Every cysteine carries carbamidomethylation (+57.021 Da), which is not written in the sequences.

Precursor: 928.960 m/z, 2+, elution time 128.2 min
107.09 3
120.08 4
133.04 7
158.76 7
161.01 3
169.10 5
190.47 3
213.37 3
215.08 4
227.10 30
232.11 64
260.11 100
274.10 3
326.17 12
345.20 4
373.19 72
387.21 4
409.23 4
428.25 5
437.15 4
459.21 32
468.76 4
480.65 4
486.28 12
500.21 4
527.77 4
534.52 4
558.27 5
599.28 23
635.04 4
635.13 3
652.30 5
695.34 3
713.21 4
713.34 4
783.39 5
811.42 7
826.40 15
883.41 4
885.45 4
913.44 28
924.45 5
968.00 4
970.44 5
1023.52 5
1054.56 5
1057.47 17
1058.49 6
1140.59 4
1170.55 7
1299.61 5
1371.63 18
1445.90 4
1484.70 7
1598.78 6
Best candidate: CVLLSNLSSTSHVPEVD
Reliability: confident
Calculated mass: 1855.8986 Da
Matched intensity: 68%
From protein: Fatty acid synthase (FASN, P49327)
Protein positions: 1471-1487
Neutral mass: 1855.905 Da
Labelled peaks: {"a1": 133.04, "PE internal": 227.10, "a2": 232.11, "b2": 260.11, "VPE internal": 326.17, "a3": 345.20, "b3": 373.19, "LLSN internal": 428.25, "y4": 459.21, "b4": 486.28, "y5": 558.27, "y6": 695.34, "b7-NH3": 783.39, "y8": 883.41, "y9": 970.44, "y10": 1057.47, "y11": 1170.55, "b12": 1299.61, "y13": 1371.63, "y14": 1484.70}

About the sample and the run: The sample originates from Homo sapiens. Note that fragmentation was by HCD.